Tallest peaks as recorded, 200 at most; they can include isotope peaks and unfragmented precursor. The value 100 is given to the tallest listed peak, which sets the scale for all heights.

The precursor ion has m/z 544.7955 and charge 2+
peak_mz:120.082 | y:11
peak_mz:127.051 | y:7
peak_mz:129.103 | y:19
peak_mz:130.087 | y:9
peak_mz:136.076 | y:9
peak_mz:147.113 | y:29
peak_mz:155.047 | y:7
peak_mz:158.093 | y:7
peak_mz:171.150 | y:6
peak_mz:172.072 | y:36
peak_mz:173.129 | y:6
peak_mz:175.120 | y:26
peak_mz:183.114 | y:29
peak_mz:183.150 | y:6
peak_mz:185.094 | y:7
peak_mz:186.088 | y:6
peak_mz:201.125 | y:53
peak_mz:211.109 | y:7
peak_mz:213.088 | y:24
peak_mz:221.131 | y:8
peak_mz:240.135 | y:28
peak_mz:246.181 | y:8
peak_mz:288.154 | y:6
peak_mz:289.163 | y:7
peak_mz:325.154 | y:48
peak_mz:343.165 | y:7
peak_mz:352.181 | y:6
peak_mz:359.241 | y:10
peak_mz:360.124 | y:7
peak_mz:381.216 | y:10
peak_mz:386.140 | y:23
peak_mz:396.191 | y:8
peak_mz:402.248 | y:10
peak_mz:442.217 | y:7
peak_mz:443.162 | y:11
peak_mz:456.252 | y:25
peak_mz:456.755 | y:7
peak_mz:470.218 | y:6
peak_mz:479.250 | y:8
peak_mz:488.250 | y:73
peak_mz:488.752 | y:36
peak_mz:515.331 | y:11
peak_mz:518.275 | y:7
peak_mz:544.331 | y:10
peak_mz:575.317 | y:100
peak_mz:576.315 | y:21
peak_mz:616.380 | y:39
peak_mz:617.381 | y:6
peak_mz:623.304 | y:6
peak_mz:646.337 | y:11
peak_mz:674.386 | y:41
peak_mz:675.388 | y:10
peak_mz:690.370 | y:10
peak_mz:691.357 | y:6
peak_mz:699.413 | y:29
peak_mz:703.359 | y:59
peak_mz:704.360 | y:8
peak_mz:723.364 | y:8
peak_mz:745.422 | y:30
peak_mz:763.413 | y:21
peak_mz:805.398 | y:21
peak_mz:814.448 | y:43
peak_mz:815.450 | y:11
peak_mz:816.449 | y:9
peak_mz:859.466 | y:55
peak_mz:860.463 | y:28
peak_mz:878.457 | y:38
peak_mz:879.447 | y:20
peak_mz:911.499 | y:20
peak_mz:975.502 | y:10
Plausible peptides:
- IPDM(ox)TIINR (0.99)
Precursor mass error: +6.3 ppm | Backbone bonds with an ion: 7 of 8 | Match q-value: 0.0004 | Measured neutral mass: 1087.576 Da
Labelled peaks:
175.120: y1
289.163: y2
402.248: y3
515.331: y4
616.380: y5
763.413: y6
975.502: y8
488.250: y8^2+
158.093: y1-NH3
699.413: y6-CH4SO
814.448: y7-CH4SO
911.499: y8-CH4SO
456.252: y8-CH4SO^2+
479.250: y8-H2O^2+
183.150: a2
360.124: internal PDM(ox)
456.755: y8-CH4SO^2+ M+1
488.752: y8^2+ M+1
617.381: y5 M+1
815.450: y7-CH4SO M+1
816.449: y7-CH4SO M+2

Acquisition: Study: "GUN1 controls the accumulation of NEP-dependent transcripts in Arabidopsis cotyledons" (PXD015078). Sample species: Arabidopsis thaliana. Recorded for this sample: strain: Col-0; genotype: wild type; material: seedlings (cotyledons); treatment: lincomycin; time: 6 days after sowing; extract: soluble protein fraction. The protease here was trypsin. Instrument: Q Exactive.